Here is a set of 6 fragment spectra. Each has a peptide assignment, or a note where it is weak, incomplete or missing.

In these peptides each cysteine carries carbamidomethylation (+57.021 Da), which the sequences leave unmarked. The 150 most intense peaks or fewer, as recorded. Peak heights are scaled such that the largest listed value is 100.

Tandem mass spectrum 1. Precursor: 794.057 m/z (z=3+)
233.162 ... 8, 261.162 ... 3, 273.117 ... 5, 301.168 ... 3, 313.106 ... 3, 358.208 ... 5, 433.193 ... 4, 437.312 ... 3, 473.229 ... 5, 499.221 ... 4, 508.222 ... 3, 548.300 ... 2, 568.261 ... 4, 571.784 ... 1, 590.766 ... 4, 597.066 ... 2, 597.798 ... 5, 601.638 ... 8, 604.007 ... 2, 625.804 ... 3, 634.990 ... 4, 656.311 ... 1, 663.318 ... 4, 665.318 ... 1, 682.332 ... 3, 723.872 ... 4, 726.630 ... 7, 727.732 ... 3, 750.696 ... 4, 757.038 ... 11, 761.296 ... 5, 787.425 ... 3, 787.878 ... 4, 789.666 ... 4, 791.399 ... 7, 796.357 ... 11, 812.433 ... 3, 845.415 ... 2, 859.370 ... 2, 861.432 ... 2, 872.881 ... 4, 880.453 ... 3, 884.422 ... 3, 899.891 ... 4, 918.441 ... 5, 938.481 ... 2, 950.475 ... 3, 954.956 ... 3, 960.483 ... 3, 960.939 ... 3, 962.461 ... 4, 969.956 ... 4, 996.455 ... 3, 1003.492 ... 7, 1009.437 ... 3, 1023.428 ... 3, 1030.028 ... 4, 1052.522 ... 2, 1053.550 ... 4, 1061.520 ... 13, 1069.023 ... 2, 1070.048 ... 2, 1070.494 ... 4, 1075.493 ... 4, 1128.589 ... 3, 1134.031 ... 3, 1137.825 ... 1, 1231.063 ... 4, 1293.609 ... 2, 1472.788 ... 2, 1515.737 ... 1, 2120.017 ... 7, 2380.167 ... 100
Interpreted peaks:
mz,ion
358.208,y3+
473.229,y4+
301.168,y5++
787.425,y7+
590.766,y10++
1293.609,y11+
2120.017,y19+
1134.031,y20++
261.162,b2+
1069.023,b19++
787.878,y14-H2O++
950.475,y17-H2O++
233.162,a2+
2380.167,p+
Best candidate: LFDSDPITVVLPEEVSKDNPK + a calcium ion in place of two protons (+37.947 Da) (site open) 0.40

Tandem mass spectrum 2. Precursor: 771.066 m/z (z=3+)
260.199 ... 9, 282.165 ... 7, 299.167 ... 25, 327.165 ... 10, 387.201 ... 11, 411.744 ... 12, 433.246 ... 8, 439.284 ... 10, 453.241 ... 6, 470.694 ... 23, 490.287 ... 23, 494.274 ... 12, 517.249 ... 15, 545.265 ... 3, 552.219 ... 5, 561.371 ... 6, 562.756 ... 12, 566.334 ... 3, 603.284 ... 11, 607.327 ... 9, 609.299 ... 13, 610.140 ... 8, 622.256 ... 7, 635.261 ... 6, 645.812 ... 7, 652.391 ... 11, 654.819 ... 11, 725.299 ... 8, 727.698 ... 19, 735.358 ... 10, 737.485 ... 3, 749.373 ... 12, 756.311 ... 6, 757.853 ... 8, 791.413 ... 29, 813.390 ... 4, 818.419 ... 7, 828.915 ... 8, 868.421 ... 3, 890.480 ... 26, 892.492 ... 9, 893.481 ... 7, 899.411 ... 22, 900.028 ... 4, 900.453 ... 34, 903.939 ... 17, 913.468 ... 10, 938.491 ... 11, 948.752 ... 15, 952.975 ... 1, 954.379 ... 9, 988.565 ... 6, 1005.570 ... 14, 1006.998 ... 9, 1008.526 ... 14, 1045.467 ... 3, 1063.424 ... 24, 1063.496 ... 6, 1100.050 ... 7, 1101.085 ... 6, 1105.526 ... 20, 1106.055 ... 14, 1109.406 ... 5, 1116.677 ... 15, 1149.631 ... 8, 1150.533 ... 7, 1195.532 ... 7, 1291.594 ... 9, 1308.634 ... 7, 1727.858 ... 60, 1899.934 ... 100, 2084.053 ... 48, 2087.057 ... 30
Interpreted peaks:
mz,ion
260.199,y2+
490.287,y4+
791.413,y7+
890.480,y8+
828.915,y15++
1727.858,y16+
1899.934,y18+
1006.998,y19++
2084.053,y20+
299.167,b3+
1195.532,b12+
1308.634,b13+
387.201,y7-H2O++
566.334,b6-H2O+
1291.594,b13-NH3+
Best candidate: INALTAASEAACLIVSVDETIK plus a sodium ion in place of a proton (+21.982 Da), site not determined 0.90
Protein's organism: Mus musculus

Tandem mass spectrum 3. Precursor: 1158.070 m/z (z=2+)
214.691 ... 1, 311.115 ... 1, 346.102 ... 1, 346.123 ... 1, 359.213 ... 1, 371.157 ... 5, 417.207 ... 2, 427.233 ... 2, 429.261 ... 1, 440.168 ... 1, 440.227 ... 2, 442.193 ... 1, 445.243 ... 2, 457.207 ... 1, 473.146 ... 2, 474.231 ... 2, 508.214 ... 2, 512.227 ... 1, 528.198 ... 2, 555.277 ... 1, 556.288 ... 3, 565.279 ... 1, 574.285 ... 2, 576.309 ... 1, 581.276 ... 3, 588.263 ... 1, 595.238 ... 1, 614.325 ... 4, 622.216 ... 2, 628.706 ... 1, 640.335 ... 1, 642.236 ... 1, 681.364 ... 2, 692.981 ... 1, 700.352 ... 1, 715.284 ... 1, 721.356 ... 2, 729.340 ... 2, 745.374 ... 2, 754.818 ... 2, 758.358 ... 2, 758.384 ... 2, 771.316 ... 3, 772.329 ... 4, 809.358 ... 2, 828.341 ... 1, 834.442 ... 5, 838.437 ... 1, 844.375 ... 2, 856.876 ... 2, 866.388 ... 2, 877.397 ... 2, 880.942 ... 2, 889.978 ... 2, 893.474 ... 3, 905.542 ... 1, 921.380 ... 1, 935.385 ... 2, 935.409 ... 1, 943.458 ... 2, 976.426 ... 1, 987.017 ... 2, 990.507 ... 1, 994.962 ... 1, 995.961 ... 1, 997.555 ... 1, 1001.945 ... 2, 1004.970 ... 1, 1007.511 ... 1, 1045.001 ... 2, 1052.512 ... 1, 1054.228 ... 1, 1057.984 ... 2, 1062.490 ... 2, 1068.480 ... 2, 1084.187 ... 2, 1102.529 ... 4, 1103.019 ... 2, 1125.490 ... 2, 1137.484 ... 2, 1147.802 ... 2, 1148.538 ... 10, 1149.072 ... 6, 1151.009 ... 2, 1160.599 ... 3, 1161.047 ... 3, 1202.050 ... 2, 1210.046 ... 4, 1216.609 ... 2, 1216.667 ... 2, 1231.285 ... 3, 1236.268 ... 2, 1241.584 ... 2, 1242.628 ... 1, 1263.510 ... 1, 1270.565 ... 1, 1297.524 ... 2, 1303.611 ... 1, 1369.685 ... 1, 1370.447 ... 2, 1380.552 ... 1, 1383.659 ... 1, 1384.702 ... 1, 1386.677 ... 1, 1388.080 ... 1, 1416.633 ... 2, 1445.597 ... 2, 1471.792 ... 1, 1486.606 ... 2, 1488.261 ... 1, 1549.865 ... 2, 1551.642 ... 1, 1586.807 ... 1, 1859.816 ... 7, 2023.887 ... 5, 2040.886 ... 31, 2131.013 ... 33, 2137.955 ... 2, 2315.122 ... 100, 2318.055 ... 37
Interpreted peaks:
mz,ion
614.325,y6+
729.340,y7+
844.375,y8+
943.458,y9+
581.276,y11++
880.942,y16++
2131.013,y20+
555.277,b6+
893.474,b9+
1007.511,b10+
1586.807,b15+
990.507,b10-NH3+
1149.072,p-H2O++
2315.122,p+
Best candidate: LAPGTDPIQNFFAVDN[Deamidated]GPGLDR 0.60

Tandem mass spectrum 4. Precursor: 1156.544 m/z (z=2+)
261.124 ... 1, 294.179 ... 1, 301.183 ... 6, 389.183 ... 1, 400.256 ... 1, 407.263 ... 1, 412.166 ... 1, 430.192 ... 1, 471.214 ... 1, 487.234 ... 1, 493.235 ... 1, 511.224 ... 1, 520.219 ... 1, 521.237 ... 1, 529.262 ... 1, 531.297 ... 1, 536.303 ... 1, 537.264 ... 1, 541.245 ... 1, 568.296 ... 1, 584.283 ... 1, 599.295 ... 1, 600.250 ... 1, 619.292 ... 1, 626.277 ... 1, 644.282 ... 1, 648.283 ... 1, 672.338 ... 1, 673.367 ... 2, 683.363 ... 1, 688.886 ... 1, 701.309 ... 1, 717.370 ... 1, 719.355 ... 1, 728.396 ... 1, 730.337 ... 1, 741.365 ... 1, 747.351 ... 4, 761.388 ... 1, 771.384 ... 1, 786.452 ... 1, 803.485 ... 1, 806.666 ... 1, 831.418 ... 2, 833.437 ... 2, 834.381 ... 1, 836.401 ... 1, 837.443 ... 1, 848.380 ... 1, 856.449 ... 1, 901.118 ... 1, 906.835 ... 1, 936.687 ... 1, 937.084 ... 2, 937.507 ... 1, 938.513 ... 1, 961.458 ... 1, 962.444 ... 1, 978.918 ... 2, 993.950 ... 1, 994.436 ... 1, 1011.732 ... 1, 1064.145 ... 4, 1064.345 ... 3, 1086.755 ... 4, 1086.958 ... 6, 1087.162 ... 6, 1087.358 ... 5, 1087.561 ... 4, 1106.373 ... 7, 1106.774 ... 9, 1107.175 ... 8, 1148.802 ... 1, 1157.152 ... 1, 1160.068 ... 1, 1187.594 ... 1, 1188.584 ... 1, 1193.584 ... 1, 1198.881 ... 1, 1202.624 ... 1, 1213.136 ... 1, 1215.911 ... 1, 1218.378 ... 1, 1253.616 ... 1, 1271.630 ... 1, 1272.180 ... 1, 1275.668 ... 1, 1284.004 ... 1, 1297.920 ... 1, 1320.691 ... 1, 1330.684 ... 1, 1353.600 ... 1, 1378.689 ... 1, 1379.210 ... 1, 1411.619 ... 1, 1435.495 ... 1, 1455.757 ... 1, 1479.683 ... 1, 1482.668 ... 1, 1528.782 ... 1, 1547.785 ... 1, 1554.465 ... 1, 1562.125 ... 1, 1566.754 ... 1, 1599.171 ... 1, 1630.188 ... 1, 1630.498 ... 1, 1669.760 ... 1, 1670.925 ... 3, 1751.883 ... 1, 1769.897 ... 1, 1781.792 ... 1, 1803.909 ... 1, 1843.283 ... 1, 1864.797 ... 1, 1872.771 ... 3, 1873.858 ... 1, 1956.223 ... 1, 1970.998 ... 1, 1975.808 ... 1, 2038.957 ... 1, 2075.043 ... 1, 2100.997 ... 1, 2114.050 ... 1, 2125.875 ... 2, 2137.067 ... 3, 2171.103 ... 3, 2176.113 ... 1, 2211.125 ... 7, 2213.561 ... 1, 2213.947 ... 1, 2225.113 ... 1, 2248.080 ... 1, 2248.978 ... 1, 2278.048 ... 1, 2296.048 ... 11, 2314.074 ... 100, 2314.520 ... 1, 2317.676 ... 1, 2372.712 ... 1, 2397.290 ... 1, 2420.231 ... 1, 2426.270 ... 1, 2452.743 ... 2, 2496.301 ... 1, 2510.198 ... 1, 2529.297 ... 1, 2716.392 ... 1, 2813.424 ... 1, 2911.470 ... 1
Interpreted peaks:
mz,ion
301.183,y3+
400.256,y4+
531.297,y5+
717.370,y6+
831.418,y7+
1187.594,y11+
520.219,b5+
648.283,b6+
747.351,b7+
834.381,b8+
962.444,b9+
1781.792,b16+
961.458,y17-H2O++
584.283,b6-CH4SO+
730.337,b7-NH3+
719.355,a7+
Best candidate: MLGAM[Oxidation]QVSQYGDLANWMVPGK 0.50; else M[Oxidation]LGAMQVSQYGDLANWMVPGK 0.40
Positional isomers that this scan does not fully resolve.

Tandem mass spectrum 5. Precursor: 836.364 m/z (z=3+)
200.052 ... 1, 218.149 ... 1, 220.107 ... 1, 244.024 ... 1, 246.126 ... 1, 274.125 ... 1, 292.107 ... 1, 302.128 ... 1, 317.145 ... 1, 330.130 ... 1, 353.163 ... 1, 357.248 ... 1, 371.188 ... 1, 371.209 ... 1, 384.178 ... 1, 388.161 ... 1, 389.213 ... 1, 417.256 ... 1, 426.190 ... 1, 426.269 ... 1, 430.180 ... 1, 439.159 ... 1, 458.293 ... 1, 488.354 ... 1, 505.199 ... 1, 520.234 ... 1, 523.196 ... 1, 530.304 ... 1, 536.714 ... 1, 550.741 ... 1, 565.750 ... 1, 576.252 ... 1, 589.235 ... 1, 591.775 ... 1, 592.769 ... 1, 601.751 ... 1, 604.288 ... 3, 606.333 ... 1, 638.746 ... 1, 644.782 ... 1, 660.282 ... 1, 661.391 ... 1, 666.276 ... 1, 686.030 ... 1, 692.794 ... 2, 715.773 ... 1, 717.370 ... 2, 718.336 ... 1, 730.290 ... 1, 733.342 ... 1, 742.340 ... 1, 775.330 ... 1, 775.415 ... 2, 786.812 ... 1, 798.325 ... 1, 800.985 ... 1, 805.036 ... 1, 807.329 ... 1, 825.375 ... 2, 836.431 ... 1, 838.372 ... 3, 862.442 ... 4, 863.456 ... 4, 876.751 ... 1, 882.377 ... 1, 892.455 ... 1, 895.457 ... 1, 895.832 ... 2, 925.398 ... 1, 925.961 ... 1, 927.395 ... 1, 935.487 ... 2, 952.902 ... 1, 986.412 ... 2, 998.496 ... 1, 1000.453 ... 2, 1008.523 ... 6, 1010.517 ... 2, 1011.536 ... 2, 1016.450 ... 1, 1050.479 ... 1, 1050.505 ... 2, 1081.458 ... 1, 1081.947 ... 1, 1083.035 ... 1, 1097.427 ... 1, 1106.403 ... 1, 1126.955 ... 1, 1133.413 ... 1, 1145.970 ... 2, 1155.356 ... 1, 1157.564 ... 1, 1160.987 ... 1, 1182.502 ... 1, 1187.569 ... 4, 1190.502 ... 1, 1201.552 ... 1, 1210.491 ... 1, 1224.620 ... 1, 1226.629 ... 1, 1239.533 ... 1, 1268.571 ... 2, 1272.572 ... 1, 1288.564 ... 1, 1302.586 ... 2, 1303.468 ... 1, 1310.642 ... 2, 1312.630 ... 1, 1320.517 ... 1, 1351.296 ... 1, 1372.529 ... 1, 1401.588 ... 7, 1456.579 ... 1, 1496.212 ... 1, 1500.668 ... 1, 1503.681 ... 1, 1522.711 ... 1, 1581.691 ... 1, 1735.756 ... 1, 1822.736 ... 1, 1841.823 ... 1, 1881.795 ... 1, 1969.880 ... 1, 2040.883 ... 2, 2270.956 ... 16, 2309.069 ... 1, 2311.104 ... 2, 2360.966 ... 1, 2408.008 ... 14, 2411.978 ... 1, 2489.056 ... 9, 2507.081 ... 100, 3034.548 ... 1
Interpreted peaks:
mz,ion
218.149,y2+
604.288,y6+
717.370,y7+
935.487,y9+
1050.505,y10+
1187.569,y11+
1302.586,y12+
733.342,y13++
1841.823,y16+
1969.880,y17+
2040.883,y18+
2270.956,y20+
2408.008,y21+
666.276,b6+
927.395,b8+
1320.517,b11+
786.812,b13++
2360.966,b21+
1126.955,y20-H2O++
1303.468,b11-NH3+
2507.081,p+
330.130,internal AEE
439.159,internal HN[Deamidated]DA
Best candidate: VHN[Deamidated]DAQNFDYDHDAFLGAEEAK 0.70; else VHNDAQ[Deamidated]NFDYDHDAFLGAEEAK 0.15; else VHNDAQN[Deamidated]FDYDHDAFLGAEEAK 0.05
Positional isomers that this scan does not fully resolve.
Protein's organism: Mus musculus

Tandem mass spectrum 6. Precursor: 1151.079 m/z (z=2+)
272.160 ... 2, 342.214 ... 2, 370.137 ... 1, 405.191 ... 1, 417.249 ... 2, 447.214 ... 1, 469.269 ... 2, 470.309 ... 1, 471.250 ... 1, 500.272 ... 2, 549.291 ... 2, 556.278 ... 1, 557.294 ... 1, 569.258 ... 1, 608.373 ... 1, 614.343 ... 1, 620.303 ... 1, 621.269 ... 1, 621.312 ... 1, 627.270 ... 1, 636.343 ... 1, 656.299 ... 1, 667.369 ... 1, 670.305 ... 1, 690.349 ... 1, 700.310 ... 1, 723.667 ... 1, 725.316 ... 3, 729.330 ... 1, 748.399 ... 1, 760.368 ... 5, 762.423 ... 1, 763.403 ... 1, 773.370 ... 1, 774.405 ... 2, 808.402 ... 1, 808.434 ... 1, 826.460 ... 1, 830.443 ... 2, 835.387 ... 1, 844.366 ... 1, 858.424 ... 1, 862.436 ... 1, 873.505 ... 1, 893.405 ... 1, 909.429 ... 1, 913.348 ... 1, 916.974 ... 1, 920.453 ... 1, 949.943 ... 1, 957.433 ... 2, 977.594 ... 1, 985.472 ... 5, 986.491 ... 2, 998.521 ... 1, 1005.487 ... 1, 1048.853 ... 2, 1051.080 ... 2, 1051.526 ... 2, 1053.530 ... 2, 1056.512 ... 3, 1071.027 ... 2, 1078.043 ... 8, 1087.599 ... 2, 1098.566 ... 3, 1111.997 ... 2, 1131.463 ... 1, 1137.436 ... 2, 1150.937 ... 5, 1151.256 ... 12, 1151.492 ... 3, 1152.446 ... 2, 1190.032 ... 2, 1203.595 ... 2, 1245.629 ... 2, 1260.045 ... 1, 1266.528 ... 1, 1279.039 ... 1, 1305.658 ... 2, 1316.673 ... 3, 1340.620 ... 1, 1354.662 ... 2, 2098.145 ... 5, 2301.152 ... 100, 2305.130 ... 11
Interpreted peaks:
mz,ion
760.368,y6+
985.472,y8+
1098.566,y9+
1245.629,y10+
1051.526,y18++
471.250,b5+
729.330,b7+
844.366,b8+
957.433,b9+
1056.512,b10+
1203.595,b11+
1316.673,b12+
1078.043,b19++
2301.152,p+
Best candidate: AQGLTEEDIVFLPQPDKCIQ 0.90
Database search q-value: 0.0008
Protein's organism: Mus musculus
Termini: one end was not made by the enzyme

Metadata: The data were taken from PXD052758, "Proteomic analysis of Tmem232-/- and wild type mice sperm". Source species: Mus musculus. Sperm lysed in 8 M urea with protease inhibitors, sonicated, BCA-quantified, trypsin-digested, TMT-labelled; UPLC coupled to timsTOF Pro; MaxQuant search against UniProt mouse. Digestion enzyme: trypsin. Note that the instrument was timsTOF Pro. Peaks come from MaxQuant's processed lists, in which most multiply charged fragments are given as 1+.